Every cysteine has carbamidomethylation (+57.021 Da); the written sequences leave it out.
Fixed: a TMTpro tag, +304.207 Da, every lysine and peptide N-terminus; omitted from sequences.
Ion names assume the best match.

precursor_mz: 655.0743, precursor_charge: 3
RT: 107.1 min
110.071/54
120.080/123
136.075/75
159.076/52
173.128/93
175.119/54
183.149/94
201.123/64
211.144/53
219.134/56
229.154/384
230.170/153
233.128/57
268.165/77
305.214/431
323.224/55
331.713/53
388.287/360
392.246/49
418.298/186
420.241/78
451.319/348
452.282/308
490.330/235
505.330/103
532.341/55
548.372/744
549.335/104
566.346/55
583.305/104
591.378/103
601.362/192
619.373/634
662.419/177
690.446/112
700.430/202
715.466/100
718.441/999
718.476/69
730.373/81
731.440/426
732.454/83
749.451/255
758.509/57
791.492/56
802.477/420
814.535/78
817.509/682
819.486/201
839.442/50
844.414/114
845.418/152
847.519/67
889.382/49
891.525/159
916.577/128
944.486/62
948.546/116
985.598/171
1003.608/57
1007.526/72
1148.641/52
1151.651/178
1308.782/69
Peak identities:
718.441: b5
817.509: b6
619.373: b4
305.214: cleaved tag
229.154: y2
700.430: b5-H2O
601.362: b4-H2O
418.298: b1
985.598: b8-H2O
916.577: b7
690.446: a5
591.378: a4
732.454: LEGK internal
718.476: y4
847.519: y5
1003.608: b8
532.341: b3
211.144: y2-H2O
Leading candidate: LGGSVVVSLEGKPL, 99%
PTMs: only the fixed ones; Formula: C77[13C]14H157N17[15N]4O25; Theoretical neutral mass: 1962.2011 Da; Mass error: +0.0 ppm; Explained intensity: 42%; Bond coverage: 10 of 13; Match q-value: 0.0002; From protein: Cofilin-2 (Cfl2, P45591); Protein positions: 153-166; Taxon: Mus musculus; Observed mass: 1962.201 Da

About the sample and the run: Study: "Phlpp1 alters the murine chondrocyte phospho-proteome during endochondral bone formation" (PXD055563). Material from Mus musculus was analysed. Conditions of this sample: material: chondrocytes; extract: total protein (unenriched); fraction: 02. Digest: trypsin. These spectra were measured on Orbitrap Fusion Lumos.